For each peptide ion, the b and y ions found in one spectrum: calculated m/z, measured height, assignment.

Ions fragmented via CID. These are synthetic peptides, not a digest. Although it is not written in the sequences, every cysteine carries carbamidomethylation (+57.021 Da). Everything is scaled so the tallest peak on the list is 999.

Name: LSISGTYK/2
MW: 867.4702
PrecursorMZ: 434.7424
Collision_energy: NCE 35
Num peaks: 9
201.123 360 b2
314.207 20 b3
334.684 90 y6 2+
401.239 60 b4
411.224 10 y3
468.245 150 y4
555.277 460 y5
668.361 999 y6
755.393 310 y7

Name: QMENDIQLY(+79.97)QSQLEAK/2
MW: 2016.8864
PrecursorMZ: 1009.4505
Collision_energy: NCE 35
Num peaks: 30
347.193 80 y3
389.149 20 b3
460.277 160 y4
503.192 10 b4
588.335 80 y5
618.219 70 b5
644.303 20 y10 2+
675.367 320 y6
700.845 30 y11 2+
731.303 120 b6
803.426 410 y7
815.380 100 y13 2+
859.361 70 b7
879.901 100 y14 2+
945.421 100 y15 2+
972.445 140 b8
1046.455 999 y8
1159.539 779 y9
1215.475 70 b9
1287.598 290 y10
1343.534 30 b10
1400.682 290 y11
1430.566 20 b11
1515.709 100 y12
1558.624 40 b12
1629.752 80 y13
1671.708 30 b13
1758.795 20 y14
1800.751 40 b14
1871.788 20 b15

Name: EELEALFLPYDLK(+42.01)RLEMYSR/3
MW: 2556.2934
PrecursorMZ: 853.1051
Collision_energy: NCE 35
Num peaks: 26
372.177 20 b3
425.214 20 y3
477.745 20 y7 2+
501.219 10 b4
556.255 30 y4
572.256 20 b5
619.340 20 y9 2+
676.853 20 y10 2+
685.297 60 y5
758.385 30 y11 2+
798.381 20 y6
806.911 649 y12 2+
832.409 60 b7
863.453 490 y13 2+
936.987 999 y14 2+
945.493 40 b8
993.529 490 y15 2+
1001.530 30 b16 2+
1029.048 410 y16 2+
1042.546 10 b9
1067.050 10 b17 2+
1093.569 190 y17 2+
1150.111 180 y18 2+
1192.098 20 b19 2+
1214.633 20 y19 2+
1433.720 10 b12

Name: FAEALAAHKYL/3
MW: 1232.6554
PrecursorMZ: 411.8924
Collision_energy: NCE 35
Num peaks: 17
219.113 190 b2
280.663 30 y4 2+
295.165 30 y2
316.182 30 y5 2+
348.155 30 b3
351.700 80 y6 2+
406.208 50 b8 2+
423.260 20 y3
443.761 140 y8 2+
508.282 999 y9 2+
532.277 10 b5
543.801 440 y10 2+
551.788 30 b10 2+
560.319 90 y4
603.314 10 b6
631.356 30 y5
702.393 30 y6